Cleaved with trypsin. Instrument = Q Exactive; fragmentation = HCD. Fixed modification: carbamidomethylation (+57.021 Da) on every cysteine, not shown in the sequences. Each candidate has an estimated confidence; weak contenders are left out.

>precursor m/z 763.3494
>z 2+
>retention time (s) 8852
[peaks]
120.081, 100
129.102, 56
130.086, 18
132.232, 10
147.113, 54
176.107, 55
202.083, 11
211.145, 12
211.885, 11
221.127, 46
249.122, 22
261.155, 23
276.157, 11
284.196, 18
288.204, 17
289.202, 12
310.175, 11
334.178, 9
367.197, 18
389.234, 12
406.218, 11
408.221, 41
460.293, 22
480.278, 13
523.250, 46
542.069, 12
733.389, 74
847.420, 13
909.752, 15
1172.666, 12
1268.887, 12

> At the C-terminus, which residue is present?
K, that is, lysine.

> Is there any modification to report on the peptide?
Negative.

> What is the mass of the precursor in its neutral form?
1524.684 Da, the result of (m/z minus 1.00728) times 2.

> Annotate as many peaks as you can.
| m/z | ion |
|---|---|
| 120.08 | Imm-F |
| 733.39 | y6 |
| 129.10 | y1-18 |
| 147.11 | y1 |
| 221.13 | a2 |
| 523.25 | y4 |
| 408.22 | y3 |
| 261.16 | y2 |
| 249.12 | b2 |
| 130.09 | y1-17 |
| 367.20 | y6^2 |
| 847.42 | y7 |
| 211.15 | int PI |
| 202.08 | int NS |

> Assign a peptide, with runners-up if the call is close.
{"FTDNNSNPIDFNK": 0.99}

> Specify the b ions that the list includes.
b2.

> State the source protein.
SH3 domain-containing protein (TRIADDRAFT_59503, B3S5L2, Trichoplax adhaerens), residues 64 to 76.

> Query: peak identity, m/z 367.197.
m/z 367.197 corresponds to y6^2, i.e. the last 6 residues (PIDFNK), charge 2+.

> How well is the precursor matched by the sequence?
The expected m/z is 763.3495, making the error -0.2 ppm.